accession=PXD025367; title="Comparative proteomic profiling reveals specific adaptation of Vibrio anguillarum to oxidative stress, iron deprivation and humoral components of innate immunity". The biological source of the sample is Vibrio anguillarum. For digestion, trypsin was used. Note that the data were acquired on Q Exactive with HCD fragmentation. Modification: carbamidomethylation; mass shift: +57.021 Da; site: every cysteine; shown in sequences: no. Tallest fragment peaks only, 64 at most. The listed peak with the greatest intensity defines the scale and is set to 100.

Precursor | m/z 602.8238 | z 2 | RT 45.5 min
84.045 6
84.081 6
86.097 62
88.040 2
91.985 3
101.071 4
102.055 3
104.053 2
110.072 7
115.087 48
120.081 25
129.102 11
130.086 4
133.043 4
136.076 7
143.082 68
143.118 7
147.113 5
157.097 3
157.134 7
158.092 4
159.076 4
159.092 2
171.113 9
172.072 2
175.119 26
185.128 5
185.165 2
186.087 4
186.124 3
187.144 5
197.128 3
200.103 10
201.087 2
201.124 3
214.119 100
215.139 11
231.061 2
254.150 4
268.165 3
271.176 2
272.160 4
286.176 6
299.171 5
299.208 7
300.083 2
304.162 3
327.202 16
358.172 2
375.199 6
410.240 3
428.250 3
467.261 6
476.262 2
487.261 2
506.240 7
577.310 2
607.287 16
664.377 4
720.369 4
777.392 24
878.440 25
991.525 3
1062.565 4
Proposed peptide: [Carbamyl]-VALTGLTMAER (confidence 0.90)
PTMs: carbamylation on the N-terminus | Chemical formula: C50H89N15O17S | Theoretical neutral mass: 1203.6282 Da | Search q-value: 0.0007 | Organism: Vibrio anguillarum
Explained peaks: 175.119 -> y1 | 304.162 -> y2 | 375.199 -> y3 | 506.240 -> y4 | 607.287 -> y5 | 720.369 -> y6 | 777.392 -> y7 | 878.440 -> y8 | 991.525 -> y9 | 1062.565 -> y10 | 143.082 -> b1 | 214.119 -> b2 | 327.202 -> b3 | 428.250 -> b4 | 158.092 -> y1-NH3 | 358.172 -> y3-NH3 | 487.261 -> y9-H2O 2+ | 410.240 -> b4-H2O | 467.261 -> b5-H2O | 115.087 -> a1 | 186.124 -> a2 | 299.208 -> a3 | 143.118 -> internal GL-CO | 157.134 -> internal AL-CO | 159.076 -> internal TG | 171.113 -> internal GL | 185.128 -> internal AL | 187.144 -> internal LT-CO | 197.128 -> internal LT-H2O | 201.087 -> internal AE | 215.139 -> internal LT | 254.150 -> internal LTG-H2O | 268.165 -> internal ALT-H2O | 272.160 -> internal LTG | 286.176 -> internal ALT | 84.045 -> imm E-H2O | 86.097 -> imm L/I | 102.055 -> imm E | 104.053 -> imm M